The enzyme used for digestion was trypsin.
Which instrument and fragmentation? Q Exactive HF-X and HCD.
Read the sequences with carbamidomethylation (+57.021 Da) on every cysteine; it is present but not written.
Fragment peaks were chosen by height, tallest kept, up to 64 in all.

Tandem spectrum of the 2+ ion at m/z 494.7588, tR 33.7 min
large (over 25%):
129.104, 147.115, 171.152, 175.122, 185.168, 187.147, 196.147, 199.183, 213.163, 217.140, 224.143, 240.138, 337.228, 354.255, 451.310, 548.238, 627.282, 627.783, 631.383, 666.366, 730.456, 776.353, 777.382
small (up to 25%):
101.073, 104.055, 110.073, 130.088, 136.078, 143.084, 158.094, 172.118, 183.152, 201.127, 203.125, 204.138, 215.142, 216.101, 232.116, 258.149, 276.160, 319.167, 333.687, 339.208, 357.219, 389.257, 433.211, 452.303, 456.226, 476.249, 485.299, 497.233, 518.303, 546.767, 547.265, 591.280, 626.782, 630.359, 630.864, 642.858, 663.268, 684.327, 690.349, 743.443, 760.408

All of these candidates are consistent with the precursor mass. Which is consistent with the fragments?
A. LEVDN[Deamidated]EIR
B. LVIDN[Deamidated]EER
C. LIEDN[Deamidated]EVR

Answer: B, LVIDN[Deamidated]EER. b and y ions with a match: 1 for A, 6 for B and 1 for C.

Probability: 0.99
Assigned peaks: y1-NH3 (158.094), y1 (175.122), a2 (185.168), b2 (213.163), y3 (433.211), y4 (548.238), y5 (663.268), y6 (776.353)